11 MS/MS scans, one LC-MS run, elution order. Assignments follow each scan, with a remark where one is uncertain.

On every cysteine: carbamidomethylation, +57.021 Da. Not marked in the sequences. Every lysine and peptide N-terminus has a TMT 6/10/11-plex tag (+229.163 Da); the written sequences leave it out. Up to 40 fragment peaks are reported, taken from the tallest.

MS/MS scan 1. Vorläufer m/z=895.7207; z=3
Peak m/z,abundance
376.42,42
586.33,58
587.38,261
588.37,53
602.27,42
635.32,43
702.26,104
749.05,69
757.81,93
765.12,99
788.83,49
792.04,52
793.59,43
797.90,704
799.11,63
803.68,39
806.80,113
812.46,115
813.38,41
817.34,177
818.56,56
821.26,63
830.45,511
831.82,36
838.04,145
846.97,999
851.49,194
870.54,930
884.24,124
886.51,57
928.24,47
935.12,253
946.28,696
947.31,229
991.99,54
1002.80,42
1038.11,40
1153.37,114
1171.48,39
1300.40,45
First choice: NEENTEPGAES(ph)SENADDPNK - 0.60; NEENTEPGAESS(ph)ENADDPNK - 0.35
Protein: Matrin-3 (MATR3, P43243)
Protein positions: 737-756
Labelled peaks (best match): 376.42 -> y1, 587.38 -> y3, 588.37 -> y3 isotope, 602.27 -> b3, 702.26 -> y4, 757.81 -> y11++, 817.34 -> y5 or b5, 821.26 -> y14-H3PO4++, 870.54 -> y14++, 928.24 -> b6-H2O, 935.12 -> y15++ or b15++, 946.28 -> b6, 947.31 -> b6 isotope, 1153.37 -> b9-H2O, 1300.40 -> b10

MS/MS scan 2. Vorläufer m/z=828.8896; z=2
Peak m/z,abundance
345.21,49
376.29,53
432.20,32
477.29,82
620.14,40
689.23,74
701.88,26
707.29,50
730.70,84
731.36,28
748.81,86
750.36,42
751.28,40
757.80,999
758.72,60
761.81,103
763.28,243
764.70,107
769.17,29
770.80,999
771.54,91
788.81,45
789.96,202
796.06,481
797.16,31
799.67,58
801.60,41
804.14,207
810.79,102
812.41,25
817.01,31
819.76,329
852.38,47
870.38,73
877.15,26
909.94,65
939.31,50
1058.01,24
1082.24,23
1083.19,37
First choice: DSSTS(ph)YTETK - 0.55; DSSTSYT(ph)ETK - 0.15; DSS(ph)TSYTETK - 0.10
Protein: Apoptotic chromatin condensation inducer in the nucleus (ACIN1, Q9UKV3)
Protein positions: 663-672
Labelled peaks (best match): 345.21 -> b1, 376.29 -> y1, 432.20 -> b2, 477.29 -> y2, 620.14 -> b4, 689.23 -> b5-H3PO4, 707.29 -> y4, 819.76 -> precursor-H2O++, 852.38 -> b6-H3PO4, 870.38 -> y5

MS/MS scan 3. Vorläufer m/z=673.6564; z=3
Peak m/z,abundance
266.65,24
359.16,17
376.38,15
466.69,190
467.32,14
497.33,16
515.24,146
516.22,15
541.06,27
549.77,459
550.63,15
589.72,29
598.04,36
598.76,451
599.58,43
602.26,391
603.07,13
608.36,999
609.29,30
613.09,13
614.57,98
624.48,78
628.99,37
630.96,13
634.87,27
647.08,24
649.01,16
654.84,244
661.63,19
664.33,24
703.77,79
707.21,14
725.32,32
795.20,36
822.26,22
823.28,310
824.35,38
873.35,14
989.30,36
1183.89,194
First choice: ESS(ph)PIPS(ph)PTSDRK - 0.85; ES(ph)SPIPS(ph)PTSDRK - 0.10
Error: -2.7 ppm
Protein: Spectrin beta chain, non-erythrocytic 1 (SPTBN1, Q01082)
Protein positions: 2163-2175
Labelled peaks (best match): 266.65 -> y2++, 466.69 -> y6++, 515.24 -> b3-H3PO4, 516.22 -> b3-H3PO4 isotope, 589.72 -> y8-H2O++, 598.76 -> y8++, 654.84 -> y10-H3PO4++, 703.77 -> y10++, 725.32 -> b5-H3PO4, 823.28 -> b5, 824.35 -> b5 isotope, 989.30 -> b7-H3PO4

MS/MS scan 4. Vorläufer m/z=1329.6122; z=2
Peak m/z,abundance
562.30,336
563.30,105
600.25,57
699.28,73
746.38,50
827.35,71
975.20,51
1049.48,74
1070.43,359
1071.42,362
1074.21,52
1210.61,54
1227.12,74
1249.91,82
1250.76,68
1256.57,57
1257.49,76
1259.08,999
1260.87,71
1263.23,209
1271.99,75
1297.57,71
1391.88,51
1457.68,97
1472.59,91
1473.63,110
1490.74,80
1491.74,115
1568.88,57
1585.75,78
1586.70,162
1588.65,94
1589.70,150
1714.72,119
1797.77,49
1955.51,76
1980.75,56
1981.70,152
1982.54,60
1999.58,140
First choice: GLAEVQQDGEAEEGATS(ph)DGEK - 0.65; GLAEVQQDGEAEEGAT(ph)SDGEK - 0.25
Protein: A-kinase anchor protein 12 (AKAP12, Q02952)
Protein positions: 582-602
Labelled peaks (best match): 562.30 -> y3, 563.30 -> y3 isotope, 600.25 -> b4, 699.28 -> b5, 746.38 -> y5-H3PO4, 975.20 -> y8-H3PO4, 1070.43 -> b8, 1256.57 -> b10, 1490.74 -> y13-H3PO4, 1585.75 -> b13, 1588.65 -> y13, 1797.77 -> b16-NH3, 1981.70 -> b17, 1982.54 -> b17 isotope

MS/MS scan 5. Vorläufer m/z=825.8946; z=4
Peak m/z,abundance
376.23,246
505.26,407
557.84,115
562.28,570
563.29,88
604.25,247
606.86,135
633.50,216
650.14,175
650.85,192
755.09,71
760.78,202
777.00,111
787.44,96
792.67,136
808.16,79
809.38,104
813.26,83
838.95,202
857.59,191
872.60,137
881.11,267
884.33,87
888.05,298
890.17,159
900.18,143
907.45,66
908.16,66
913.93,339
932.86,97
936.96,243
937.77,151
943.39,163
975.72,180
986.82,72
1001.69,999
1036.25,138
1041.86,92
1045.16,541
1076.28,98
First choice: EDLPAENGETKTEESPAS(ph)DEAGEK - 0.80; EDLPAENGETKTEES(ph)PASDEAGEK - 0.15
Protein: Non-histone chromosomal protein HMG-14 (HMGN1, P05114)
Protein positions: 72-95
Labelled peaks (best match): 376.23 -> y1, 505.26 -> y2, 562.28 -> y3, 563.29 -> y3 isotope, 606.86 -> y9++, 633.50 -> y4, 872.60 -> b12++, 884.33 -> b6, 936.96 -> b13++, 1001.69 -> b14++, 1045.16 -> b15++

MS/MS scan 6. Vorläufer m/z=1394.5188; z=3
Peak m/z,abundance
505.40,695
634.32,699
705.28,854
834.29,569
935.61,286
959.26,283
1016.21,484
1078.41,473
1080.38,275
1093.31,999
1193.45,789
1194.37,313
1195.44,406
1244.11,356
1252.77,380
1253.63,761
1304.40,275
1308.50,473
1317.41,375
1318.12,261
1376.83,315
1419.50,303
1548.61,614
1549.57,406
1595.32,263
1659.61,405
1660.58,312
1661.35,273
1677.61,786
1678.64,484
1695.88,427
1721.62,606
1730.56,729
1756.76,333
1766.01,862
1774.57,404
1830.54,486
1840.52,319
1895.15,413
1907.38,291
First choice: LAADEDDDDDDEEDDDEDDDDDDFDDEEAEEK - 0.90
Error: +3.3 ppm
Protein: Nucleophosmin (NPM1, P06748)
Protein positions: 158-189
Labelled peaks: 505.40 -> y2, 634.32 -> y3, 705.28 -> y4, 834.29 -> y5, 959.26 -> b7, 1078.41 -> y7, 1080.38 -> y16++, 1193.45 -> y8, 1194.37 -> y8 isotope, 1195.44 -> y18++, 1252.77 -> y19++, 1304.40 -> b10, 1317.41 -> y20++, 1419.50 -> b11, 1548.61 -> b12, 1549.57 -> b12 isotope, 1659.61 -> b13-H2O, 1660.58 -> b13-H2O isotope, 1677.61 -> b13, 1678.64 -> b13 isotope, 1774.57 -> b29++ or b14-H2O

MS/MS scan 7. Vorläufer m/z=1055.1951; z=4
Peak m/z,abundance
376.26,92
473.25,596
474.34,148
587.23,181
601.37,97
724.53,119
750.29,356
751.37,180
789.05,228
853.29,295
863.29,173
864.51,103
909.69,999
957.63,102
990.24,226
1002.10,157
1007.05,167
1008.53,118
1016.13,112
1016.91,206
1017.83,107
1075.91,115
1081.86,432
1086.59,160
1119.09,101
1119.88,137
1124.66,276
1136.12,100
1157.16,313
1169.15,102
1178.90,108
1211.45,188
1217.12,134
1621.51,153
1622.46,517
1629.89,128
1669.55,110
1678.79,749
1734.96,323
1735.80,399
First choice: TGEEREEEEEEQIS(ph)ESES(ph)EDEENEIIYNPK - 0.35; TGEEREEEEEEQISES(ph)ES(ph)EDEENEIIYNPK - 0.25; TGEEREEEEEEQIS(ph)ES(ph)ESEDEENEIIYNPK - 0.25
Protein: Splicing factor 3A subunit 3 (SF3A3, Q12874)
Protein positions: 352-381
Labelled peaks (best match): 376.26 -> y1, 473.25 -> y2, 474.34 -> y2 isotope, 587.23 -> y3, 724.53 -> b10++, 750.29 -> y4, 751.37 -> y4 isotope, 789.05 -> b11++, 853.29 -> b12++, 863.29 -> y5, 909.69 -> b13++, 1008.53 -> b15-H3PO4++, 1621.51 -> b24++, 1669.55 -> b25-NH3++ or b25-H2O++, 1734.96 -> b26++

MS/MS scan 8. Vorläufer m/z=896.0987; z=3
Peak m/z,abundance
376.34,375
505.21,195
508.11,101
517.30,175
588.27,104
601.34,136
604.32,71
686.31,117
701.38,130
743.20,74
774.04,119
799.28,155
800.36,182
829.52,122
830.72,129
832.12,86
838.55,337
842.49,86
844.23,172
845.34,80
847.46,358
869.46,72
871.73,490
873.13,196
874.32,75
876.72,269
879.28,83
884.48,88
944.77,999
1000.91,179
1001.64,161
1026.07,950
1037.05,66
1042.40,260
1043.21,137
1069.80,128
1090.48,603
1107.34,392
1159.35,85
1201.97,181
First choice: SEAPETPM(ox)EEEAELVLT(ph)EK - 0.99
Error: -0.3 ppm
Protein: RRP12-like protein (RRP12, Q5JTH9)
Protein positions: 72-90
Labelled peaks: 376.34 -> y1, 505.21 -> y2, 517.30 -> b3, 588.27 -> y3-H3PO4, 686.31 -> y3, 701.38 -> y4-H3PO4, 743.20 -> b5, 774.04 -> b12++, 799.28 -> y4, 800.36 -> y5-H3PO4 or y11++, 829.52 -> b13-H2O++, 838.55 -> b13++, 844.23 -> b6, 845.34 -> b6 isotope, 873.13 -> y13-H3PO4++ or y12++, 944.77 -> b15++, 1000.91 -> b16++, 1042.40 -> b17-H3PO4++ or y7-H3PO4, 1107.34 -> b18-H3PO4++

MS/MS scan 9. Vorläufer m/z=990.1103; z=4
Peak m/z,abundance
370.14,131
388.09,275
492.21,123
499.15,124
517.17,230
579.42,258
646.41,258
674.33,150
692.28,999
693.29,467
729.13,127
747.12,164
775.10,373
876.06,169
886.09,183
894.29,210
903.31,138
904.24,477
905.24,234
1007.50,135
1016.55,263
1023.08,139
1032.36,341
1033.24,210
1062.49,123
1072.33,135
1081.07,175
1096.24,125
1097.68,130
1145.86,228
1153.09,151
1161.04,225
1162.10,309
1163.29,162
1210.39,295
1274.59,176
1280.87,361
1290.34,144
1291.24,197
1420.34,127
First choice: VYSLPDGTFS(ph)S(ph)DEDEEEEEEEEEEEEEEET - 0.35; VYSLPDGT(ph)FSS(ph)DEDEEEEEEEEEEEEEEET - 0.05; VYSLPDGT(ph)FS(ph)SDEDEEEEEEEEEEEEEEET - 0.05
Labelled peaks (best match): 492.21 -> b2, 579.42 -> b3, 674.33 -> b4-H2O, 692.28 -> b4, 693.29 -> b4 isotope, 747.12 -> y6-H2O, 894.29 -> y7, 904.24 -> b6, 905.24 -> b6 isotope, 1007.50 -> b15-H2O++, 1016.55 -> b15++, 1023.08 -> y8, 1032.36 -> b16-H3PO4++, 1062.49 -> b8, 1081.07 -> b16++, 1096.24 -> b17-H3PO4++, 1145.86 -> b17++, 1161.04 -> b18-H3PO4++, 1210.39 -> b18++, 1274.59 -> b19++, 1290.34 -> b20-H3PO4++

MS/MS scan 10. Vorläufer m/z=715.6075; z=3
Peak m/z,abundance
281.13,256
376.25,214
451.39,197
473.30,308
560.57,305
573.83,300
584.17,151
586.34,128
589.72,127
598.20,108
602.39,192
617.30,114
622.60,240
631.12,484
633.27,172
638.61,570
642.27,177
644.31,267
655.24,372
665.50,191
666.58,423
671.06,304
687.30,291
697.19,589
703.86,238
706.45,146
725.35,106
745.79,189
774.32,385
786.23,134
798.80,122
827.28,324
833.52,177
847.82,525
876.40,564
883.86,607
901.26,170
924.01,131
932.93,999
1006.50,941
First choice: EESEES(ph)DEDMGFGLFD - 0.98
Error: -0.6 ppm
Labelled peaks: 281.13 -> y2, 376.25 -> y3-H2O, 451.39 -> y4, 573.83 -> b8-H3PO4++, 598.20 -> y5, 622.60 -> b8++, 655.24 -> y6, 725.35 -> b11-H3PO4++, 745.79 -> b10++, 774.32 -> b11++, 786.23 -> y7, 798.80 -> b12-H3PO4++, 827.28 -> b13-H3PO4++, 833.52 -> b5, 847.82 -> b12++, 876.40 -> b13++, 883.86 -> b14-H3PO4++, 901.26 -> y8, 924.01 -> b14-H2O++, 932.93 -> b14++, 1006.50 -> b15++

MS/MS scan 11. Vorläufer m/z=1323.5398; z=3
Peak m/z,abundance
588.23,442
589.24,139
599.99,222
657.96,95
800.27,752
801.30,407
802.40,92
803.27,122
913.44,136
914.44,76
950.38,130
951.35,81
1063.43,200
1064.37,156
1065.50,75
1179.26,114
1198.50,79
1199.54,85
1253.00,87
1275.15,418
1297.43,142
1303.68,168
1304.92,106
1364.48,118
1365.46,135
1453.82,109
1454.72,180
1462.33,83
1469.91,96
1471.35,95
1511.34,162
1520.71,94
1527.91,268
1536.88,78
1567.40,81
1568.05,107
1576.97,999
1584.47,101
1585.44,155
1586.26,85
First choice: DEEEAFLDWS(ph)DDDDDDDDGFDPSTLPDPDK - 0.85
Error: +2.3 ppm
Protein: Probable ATP-dependent RNA helicase DDX10 (DDX10, Q13206)
Protein positions: 771-800
Labelled peaks: 588.23 -> y3, 589.24 -> y3 isotope, 599.99 -> y9++, 800.27 -> y5, 801.30 -> y5 isotope, 803.27 -> b5, 913.44 -> y6, 914.44 -> y6 isotope, 950.38 -> b6, 951.35 -> b6 isotope, 1063.43 -> b7, 1064.37 -> b7 isotope, 1198.50 -> y9, 1364.48 -> b9, 1453.82 -> y23++, 1584.47 -> b26-H3PO4++, 1585.44 -> b25++

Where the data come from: Organism: Homo sapiens. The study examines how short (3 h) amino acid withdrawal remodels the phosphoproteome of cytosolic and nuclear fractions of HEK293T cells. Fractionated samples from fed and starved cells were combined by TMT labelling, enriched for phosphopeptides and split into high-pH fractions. The sample was digested using trypsin. The peptide ions were fragmented by CID; the mass spectrometer was Orbitrap Fusion Lumos. Fragment masses are of low resolution, good to about 0.5 m/z.